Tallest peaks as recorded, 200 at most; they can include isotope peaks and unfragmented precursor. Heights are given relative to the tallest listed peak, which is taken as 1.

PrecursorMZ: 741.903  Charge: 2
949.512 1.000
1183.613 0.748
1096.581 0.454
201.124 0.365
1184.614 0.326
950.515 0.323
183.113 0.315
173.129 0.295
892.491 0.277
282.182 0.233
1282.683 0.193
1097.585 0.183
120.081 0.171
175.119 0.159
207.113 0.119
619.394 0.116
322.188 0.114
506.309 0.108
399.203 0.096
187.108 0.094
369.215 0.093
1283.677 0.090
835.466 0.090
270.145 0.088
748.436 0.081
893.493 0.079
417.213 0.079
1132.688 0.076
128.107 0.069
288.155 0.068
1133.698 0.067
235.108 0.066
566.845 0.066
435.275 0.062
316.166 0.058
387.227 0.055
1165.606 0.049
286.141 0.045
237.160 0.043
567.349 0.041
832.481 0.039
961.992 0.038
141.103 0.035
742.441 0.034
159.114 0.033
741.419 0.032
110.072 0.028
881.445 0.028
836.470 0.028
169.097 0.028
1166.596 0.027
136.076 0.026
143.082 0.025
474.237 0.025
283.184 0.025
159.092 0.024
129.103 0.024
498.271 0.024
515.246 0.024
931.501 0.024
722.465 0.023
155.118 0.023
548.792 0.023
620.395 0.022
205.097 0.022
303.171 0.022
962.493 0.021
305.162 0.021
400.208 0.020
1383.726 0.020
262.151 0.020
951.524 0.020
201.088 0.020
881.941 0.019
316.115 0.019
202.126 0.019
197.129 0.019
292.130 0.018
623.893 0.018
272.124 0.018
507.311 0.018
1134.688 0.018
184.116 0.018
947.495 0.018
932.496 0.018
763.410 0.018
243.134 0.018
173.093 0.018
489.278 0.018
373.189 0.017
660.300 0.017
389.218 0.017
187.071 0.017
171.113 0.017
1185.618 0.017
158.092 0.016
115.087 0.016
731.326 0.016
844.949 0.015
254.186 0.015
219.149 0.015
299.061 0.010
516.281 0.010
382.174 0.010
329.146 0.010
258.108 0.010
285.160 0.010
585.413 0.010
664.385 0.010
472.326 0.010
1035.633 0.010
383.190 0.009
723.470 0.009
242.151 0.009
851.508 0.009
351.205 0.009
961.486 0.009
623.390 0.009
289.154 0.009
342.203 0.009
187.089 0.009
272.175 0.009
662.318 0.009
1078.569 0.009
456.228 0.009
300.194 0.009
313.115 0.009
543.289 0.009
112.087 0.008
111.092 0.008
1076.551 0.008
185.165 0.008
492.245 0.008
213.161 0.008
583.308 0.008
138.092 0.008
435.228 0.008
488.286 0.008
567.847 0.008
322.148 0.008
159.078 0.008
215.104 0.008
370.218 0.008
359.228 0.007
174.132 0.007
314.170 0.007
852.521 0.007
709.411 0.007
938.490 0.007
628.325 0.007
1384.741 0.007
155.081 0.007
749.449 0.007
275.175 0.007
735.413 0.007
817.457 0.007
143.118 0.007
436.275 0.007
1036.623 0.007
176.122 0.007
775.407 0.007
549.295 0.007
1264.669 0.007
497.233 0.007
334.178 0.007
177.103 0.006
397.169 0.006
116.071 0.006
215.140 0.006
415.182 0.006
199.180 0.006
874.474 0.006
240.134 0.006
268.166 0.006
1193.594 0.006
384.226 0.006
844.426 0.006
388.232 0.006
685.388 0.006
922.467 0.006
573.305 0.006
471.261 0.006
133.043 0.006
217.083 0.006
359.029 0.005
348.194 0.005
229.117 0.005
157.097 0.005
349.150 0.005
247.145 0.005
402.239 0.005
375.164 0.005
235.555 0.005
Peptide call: VTVSFGGSELAIFR (confidence 99%)
PTMs: none
Share of listed intensity explained: 78%
Protein's organism: Frankia alni
Precursor neutral mass: 1481.791 Da
Residues the ladder does not order: none
Ions assigned: 112.087 -> immonium R-NH3; 120.081 -> immonium F; 158.092 -> y1-NH3; 159.114 -> int VS-CO; 169.097 -> int VS-H2O; 173.129 -> a2; 174.132 -> a2 iso1; 175.119 -> y1; 176.122 -> y1 iso1; 177.103 -> int FG-CO; 183.113 -> b2-H2O; 184.116 -> b2-H2O iso1; 187.108 -> int VS; 201.124 -> b2; 202.126 -> b2 iso1; 205.097 -> int FG; 207.113 -> int SF-CO; 215.140 -> int EL-CO; 217.083 -> int SE; 235.108 -> int SF; 243.134 -> int EL; 270.145 -> int TVS-H2O; 282.182 -> b3-H2O; 283.184 -> b3-H2O iso1; 288.155 -> int TVS; 292.130 -> int SFG; 300.194 -> b3; 305.162 -> y2-NH3; 314.170 -> int ELA; 316.166 -> int VSF-H2O; 322.188 -> y2; 334.178 -> int VSF; 349.150 -> int SFGG; 359.228 -> a4; 369.215 -> b4-H2O; 370.218 -> b4-H2O iso1; 387.227 -> b4; 388.232 -> b4 iso1; 435.228 -> int TVSF; 435.275 -> y3; 436.275 -> y3 iso1; 489.278 -> y4-NH3; 506.309 -> y4; 507.311 -> y4 iso1; 516.281 -> b5-H2O; 548.792 -> y10²⁺; 549.295 -> y10²⁺ iso1; 573.305 -> b6-H2O; 583.308 -> y11-H2O²⁺; 619.394 -> y5; 620.395 -> y5 iso1; 748.436 -> y6; 817.457 -> y7-H2O; 835.466 -> y7; 836.470 -> y7 iso1; 874.474 -> y8-H2O; 892.491 -> y8; 893.493 -> y8 iso1; 931.501 -> y9-H2O; 932.496 -> y9-H2O iso1; 949.512 -> y9; 950.515 -> y9 iso1; 951.524 -> y9 iso2; 1078.569 -> y10-H2O; 1096.581 -> y10; 1097.585 -> y10 iso1; 1165.606 -> y11-H2O; 1166.596 -> y11-NH3; 1183.613 -> y11; 1184.614 -> y11 iso1; 1185.618 -> y11 iso2; 1264.669 -> y12-H2O; 1282.683 -> y12; 1283.677 -> y12 iso1; 1383.726 -> y13

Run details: The specimen is from Frankia alni ACN14a. Recorded for this sample: strain: ACN14a. Peptides were generated by digestion with trypsin. The measurements were made on Q Exactive.